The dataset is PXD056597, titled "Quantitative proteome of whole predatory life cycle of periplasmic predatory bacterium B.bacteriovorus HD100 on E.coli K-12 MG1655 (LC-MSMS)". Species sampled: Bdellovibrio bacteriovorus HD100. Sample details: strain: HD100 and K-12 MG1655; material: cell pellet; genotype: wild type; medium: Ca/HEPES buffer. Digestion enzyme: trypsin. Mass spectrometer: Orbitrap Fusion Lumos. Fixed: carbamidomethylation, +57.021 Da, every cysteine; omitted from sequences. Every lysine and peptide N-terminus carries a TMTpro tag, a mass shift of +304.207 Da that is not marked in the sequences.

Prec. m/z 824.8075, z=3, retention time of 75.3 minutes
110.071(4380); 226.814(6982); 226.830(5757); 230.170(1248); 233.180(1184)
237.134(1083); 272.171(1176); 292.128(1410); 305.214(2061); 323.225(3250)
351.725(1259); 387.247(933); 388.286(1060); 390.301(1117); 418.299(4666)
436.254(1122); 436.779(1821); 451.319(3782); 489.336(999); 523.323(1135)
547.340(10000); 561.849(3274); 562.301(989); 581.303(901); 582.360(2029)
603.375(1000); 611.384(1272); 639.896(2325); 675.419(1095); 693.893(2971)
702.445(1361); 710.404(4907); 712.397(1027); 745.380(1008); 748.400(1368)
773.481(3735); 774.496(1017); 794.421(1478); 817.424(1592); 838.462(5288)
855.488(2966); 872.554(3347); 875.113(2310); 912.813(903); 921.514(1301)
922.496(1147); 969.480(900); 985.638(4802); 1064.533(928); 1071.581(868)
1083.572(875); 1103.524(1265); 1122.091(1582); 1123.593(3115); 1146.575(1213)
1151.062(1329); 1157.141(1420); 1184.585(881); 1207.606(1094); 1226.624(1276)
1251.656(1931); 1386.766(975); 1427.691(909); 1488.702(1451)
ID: LAGGVAVIHVGAPSEVEMK
How sure: 99%
Formula: C98[13C]14H188N24[15N]4O31S | Monoisotopic mass: 2471.4067 Da | Precursor error: -2.4 ppm | Matched intensity: 37% | Cleavages seen: 13 of 18 | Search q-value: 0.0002 | Source protein: Chaperonin GroEL (groEL, Q6MRI1) | Protein positions: 371-389 | Residues the ladder does not order: P13-E17
Ion assignments: 110.071 -> immonium H | 305.214 -> tag ion | 390.301 -> a1 | 418.299 -> b1 | 451.319 -> y1 | 489.336 -> b2 | 561.849 -> b9^2 | 562.301 -> y7^2 | 582.360 -> y2 | 603.375 -> b4 | 611.384 -> b10^2 | 639.896 -> b11^2 | 675.419 -> b12^2 | 702.445 -> b5 | 773.481 -> b6 | 872.554 -> b7 | 921.514 -> y5-H2O | 922.496 -> y5-NH3 | 985.638 -> b8 | 1123.593 -> y7 | 1251.656 -> y9